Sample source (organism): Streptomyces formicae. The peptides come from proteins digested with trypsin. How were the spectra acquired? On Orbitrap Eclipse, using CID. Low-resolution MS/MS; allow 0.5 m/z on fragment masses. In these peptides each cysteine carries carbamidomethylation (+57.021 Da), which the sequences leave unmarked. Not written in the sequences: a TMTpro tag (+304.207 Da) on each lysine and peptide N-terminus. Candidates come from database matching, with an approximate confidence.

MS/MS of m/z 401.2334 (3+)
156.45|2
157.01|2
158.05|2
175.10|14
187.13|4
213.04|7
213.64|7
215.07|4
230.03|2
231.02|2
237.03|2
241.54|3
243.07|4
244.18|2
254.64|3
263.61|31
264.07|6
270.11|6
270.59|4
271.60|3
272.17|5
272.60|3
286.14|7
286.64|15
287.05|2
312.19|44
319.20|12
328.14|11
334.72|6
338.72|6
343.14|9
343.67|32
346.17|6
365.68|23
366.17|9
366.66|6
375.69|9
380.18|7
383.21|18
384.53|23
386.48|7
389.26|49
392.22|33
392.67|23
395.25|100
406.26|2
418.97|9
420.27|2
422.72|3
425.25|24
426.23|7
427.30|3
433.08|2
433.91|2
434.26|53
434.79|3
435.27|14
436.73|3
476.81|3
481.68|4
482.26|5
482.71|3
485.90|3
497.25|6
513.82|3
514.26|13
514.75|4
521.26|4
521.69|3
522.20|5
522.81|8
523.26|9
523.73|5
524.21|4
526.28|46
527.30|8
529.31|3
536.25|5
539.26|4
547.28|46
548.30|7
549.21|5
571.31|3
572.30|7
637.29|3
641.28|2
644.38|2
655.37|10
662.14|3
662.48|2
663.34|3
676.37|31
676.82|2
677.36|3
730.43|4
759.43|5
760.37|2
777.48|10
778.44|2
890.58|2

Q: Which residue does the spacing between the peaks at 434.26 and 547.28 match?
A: The separation is 113.02, consistent with leucine or isoleucine (L/I) at residue mass 113.08.

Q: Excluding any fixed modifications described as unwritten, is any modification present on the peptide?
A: Nope.

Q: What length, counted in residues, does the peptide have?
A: Residues: 7.

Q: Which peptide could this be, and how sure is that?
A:
1) ELETIHR (confidence 99%)

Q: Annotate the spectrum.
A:
175.10 y1+
263.61 y4++
312.19 y2+
319.20 y5-H2O++
328.14 y5++
375.69 y6-H2O++
384.53 y6++
389.26 b4++
395.25 precursor-H2O+++
406.26 a1+
425.25 y3+
426.23 y3+ M+1
434.26 b1+
514.26 b6++
526.28 y4+
527.30 y4+ M+1
529.31 b2-H2O+
547.28 b2+
548.30 b2+ M+1
655.37 y5+
676.37 b3+
777.48 b4+
778.44 b4+ M+1
890.58 b5+

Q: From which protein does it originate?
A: Uncharacterized protein (KY5_6859, A0A291QK21), residues 17 to 23.

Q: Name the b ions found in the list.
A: b1, b2, b3, b4, b5 and b6.